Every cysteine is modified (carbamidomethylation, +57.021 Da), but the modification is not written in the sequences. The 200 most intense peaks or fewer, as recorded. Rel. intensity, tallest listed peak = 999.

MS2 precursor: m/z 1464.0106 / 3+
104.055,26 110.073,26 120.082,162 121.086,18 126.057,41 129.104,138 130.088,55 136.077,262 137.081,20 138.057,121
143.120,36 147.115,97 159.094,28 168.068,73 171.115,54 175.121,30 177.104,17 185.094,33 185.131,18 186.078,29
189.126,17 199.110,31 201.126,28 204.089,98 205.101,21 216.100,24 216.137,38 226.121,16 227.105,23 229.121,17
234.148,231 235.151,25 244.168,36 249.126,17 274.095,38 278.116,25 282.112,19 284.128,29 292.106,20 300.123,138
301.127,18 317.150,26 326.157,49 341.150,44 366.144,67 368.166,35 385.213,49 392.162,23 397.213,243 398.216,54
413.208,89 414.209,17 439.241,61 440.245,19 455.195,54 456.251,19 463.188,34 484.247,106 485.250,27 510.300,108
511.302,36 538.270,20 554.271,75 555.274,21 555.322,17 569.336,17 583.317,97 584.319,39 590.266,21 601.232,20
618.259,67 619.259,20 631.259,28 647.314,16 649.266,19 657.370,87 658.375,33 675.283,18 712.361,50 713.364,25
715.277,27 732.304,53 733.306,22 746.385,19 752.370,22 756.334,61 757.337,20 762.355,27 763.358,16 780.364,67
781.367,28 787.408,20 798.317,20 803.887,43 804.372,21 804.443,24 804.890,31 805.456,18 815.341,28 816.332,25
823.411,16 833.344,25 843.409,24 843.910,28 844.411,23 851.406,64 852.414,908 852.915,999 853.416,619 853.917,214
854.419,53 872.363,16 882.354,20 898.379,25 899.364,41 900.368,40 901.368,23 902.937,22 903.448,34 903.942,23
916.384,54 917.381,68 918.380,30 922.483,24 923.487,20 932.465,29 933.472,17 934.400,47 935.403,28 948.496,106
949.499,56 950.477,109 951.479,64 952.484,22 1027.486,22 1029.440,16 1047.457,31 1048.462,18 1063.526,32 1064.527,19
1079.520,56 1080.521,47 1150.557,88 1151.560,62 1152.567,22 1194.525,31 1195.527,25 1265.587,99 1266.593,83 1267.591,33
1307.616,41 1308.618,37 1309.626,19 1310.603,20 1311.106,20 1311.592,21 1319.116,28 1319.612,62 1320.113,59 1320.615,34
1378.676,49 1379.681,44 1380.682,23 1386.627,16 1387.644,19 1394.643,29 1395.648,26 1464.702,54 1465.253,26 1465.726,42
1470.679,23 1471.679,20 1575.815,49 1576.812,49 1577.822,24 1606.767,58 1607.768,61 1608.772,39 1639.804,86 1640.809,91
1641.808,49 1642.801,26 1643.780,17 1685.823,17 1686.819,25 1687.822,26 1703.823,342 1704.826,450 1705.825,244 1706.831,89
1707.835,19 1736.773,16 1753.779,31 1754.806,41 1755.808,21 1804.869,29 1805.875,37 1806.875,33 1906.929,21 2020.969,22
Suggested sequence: FYPSDISVEWESNGQPENNYKTTPPMLDSDGSFFLYSK (0.90)
Chemical formula: C199H281N45O66S | Calculated mass: 4388.9736 Da | Mass error: +8.3 ppm | Intensity explained: 64% | Bond coverage: 14 of 37 | Protein match: Immunoglobulin heavy constant gamma 2 (IGHG2, P01859) | Residues: 251-288 | Species: Homo sapiens | Measured neutral mass: 4389.010 Da
Matched peaks:
852.915,y15²⁺ isotope
852.414,y15²⁺
853.416,y15²⁺ 2nd isotope
1704.826,y15 isotope
1703.823,y15
136.077,immonium Y
1705.825,y15 2nd isotope
397.213,y3
234.148,y2
853.917,y15²⁺ 3rd isotope
120.082,immonium F
300.123,internal PSD
129.104,y1-H2O
510.300,y4
948.496,y8
1265.587,y11
147.115,y1
1706.831,y15 3rd isotope
413.208,internal PSDI
1150.557,y10
657.370,y5
1266.593,y11 isotope
554.271,internal PPMLD
618.259,internal PENNY
1151.560,y10 isotope
1607.768,y14 isotope
439.241,internal PPML
1606.767,y14
949.499,y8 isotope
130.088,y1-NH3
398.216,y3 isotope
455.195,internal PENN
1378.676,y12
326.157,internal PPM
341.150,internal PEN
1379.681,y12 isotope
803.887,y14²⁺
1608.772,y14 2nd isotope
216.137,y2-H2O
1805.875,y16 isotope
511.302,y4 isotope
463.188,internal YPSD
658.375,y5 isotope
1267.591,y11 2nd isotope
1806.875,y16 2nd isotope
185.094,internal PS
1063.526,y9
199.110,y3²⁺
1804.869,y16
201.126,internal IS
159.094,immonium W
843.910,y15-H2O²⁺ isotope
1687.822,y15-H2O 2nd isotope
104.055,immonium M
278.116,internal NY
1686.819,y15-H2O isotope
235.151,y2 isotope
843.409,y15-H2O²⁺
804.443,y6
227.105,internal PE
1380.682,y12 2nd isotope
392.162,internal NNY
844.411,y15-H2O²⁺ 2nd isotope
902.937,y16²⁺
1152.567,y10 2nd isotope
555.274,internal PPMLD isotope
619.259,internal PENNY isotope
787.408,y6-NH3
137.081,immonium Y isotope
282.112,internal PSD-H2O
440.245,internal PPML isotope
1064.527,y9 isotope
301.127,internal PSD isotope
121.086,immonium F isotope
1685.823,y15-H2O
414.209,internal PSDI isotope
229.121,internal DI
226.121,internal QP

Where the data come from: organism=Homo sapiens. Sample details: material: blood plasma; clinical group: obesity; extract: undepleted plasma digest. Peptides were fragmented with HCD.